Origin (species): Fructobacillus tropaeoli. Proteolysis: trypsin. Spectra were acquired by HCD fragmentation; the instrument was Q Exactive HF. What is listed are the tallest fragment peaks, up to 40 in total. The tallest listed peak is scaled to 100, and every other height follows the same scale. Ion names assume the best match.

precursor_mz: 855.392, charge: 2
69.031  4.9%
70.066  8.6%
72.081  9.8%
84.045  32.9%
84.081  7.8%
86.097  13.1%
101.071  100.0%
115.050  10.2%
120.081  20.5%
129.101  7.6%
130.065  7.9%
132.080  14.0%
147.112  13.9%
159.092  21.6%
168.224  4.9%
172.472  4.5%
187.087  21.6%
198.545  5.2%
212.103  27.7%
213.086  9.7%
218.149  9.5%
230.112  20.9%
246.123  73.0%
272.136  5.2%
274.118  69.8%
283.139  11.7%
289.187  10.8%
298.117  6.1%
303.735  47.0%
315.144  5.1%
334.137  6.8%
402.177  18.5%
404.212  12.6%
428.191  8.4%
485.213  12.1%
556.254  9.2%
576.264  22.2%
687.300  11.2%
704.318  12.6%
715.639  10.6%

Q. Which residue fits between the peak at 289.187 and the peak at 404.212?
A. Observed difference: 115.025. Matching residue: aspartate (D). Residue mass: 115.027.

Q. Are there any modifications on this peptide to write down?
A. None.

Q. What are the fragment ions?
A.
72.081: V immonium
84.045: Q-NH3 immonium
84.081: K-NH3 immonium
101.071: Q immonium
120.081: F immonium
129.101: y1-H2O
147.112: y1
159.092: W immonium
212.103: int. QT-H2O
218.149: y2
230.112: int. QT
246.123: a2
274.118: b2
289.187: y3
315.144: int. WQ
334.137: int. AFD
402.177: b3
404.212: y4
485.213: b4-H2O
556.254: b5-H2O
576.264: y6
687.300: y7-NH3
704.318: y7

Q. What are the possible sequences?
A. SWQTAFDAVQGDDAAK (confident, 99%)

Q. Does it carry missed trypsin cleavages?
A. None present.